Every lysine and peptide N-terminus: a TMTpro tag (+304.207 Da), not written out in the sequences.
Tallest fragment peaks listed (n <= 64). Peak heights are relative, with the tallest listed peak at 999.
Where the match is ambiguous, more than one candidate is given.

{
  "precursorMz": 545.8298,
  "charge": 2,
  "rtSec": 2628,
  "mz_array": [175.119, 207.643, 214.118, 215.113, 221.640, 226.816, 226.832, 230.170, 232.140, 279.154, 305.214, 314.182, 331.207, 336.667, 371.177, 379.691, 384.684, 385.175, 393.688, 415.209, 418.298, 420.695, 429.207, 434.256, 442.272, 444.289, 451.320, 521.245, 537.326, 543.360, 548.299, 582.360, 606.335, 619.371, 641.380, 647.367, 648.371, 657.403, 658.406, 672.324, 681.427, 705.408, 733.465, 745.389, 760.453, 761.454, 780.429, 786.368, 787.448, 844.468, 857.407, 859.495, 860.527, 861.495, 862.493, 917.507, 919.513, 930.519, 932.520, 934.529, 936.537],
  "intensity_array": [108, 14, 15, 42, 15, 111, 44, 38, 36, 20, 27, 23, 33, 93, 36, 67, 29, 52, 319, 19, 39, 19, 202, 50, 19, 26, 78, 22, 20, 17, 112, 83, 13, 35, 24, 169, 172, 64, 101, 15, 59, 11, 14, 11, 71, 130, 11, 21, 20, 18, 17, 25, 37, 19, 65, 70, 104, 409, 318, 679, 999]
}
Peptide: ENVIVGR, 0.90
Modified residues: only the fixed ones
Elemental formula: C41[13C]7H84N12[15N]2O14
Precursor mass error: -1.5 ppm
Precursor neutral mass: 1089.645 Da
Assignments:
- y1, 175.119
- y2-17, 215.113
- y2, 232.140
- cleaved tag, 305.214
- y3-17, 314.182
- y3, 331.207
- b1, 434.256
- y4, 444.289
- y5, 543.360
- b2, 548.299
- a3, 619.371
- b3, 647.367
- y6, 657.403
- b4, 760.453
Likely interfering peptide: HDDNAVVMK (3+, m/z 546.30): y1 451.320, y2 582.360, b3 672.324, y3 681.427, b4 786.368, b5 857.407

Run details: Proteolytic enzyme: trypsin. Which instrument? Orbitrap Fusion Lumos.